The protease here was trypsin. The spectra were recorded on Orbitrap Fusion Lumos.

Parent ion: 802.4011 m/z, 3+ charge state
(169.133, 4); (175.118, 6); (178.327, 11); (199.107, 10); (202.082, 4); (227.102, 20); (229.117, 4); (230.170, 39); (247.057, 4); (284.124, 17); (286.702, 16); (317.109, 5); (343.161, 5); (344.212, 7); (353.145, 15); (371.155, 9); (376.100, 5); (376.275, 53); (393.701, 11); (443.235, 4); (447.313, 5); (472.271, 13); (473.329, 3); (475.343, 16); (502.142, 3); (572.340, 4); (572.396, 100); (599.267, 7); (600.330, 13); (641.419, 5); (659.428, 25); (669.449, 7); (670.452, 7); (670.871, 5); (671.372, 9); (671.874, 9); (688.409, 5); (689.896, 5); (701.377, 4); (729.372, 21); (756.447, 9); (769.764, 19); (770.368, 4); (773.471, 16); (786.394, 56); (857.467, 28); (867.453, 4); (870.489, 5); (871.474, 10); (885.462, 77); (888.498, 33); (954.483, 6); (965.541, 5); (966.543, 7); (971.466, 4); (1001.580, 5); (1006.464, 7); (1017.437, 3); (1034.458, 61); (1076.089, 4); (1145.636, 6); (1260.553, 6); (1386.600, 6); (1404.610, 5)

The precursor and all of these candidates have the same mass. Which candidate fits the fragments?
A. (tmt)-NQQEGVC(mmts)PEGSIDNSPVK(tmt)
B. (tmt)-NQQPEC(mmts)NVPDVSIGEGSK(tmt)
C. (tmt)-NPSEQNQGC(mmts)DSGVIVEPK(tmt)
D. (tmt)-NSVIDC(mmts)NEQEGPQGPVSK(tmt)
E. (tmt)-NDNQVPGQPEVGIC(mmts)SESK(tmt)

Answer: A

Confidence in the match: 0.99
Fragment annotation: {"y1": 376.275, "y2": 475.343, "y3": 572.396, "y3(2+)": 286.702, "y4": 659.428, "y5": 773.471, "y6": 888.498, "y7": 1001.580, "y9": 1145.636, "b1": 344.212, "b2": 472.271, "b3": 600.330, "b4": 729.372, "b5": 786.394, "b6": 885.462, "b7": 1034.458, "b9": 1260.553, "b11": 1404.610, "y4-H2O": 641.419, "y5-NH3": 756.447, "y6-H2O": 870.489, "y6-NH3": 871.474, "b6-H2O": 867.453, "b7-NH3": 1017.437, "b11-H2O": 1386.600, "a3": 572.340, "a4": 701.377, "a6": 857.467, "a7": 1006.464, "internal PE-CO": 199.107, "internal NS": 202.082, "internal PE": 227.102, "internal ID": 229.117, "internal C(mmts)P": 247.057, "internal PEG": 284.124, "internal DNS": 317.109, "internal IDN": 343.161, "internal PEGS": 371.155, "internal C(mmts)PE": 376.100, "internal PEGSID": 599.267, "tag ion": 230.170}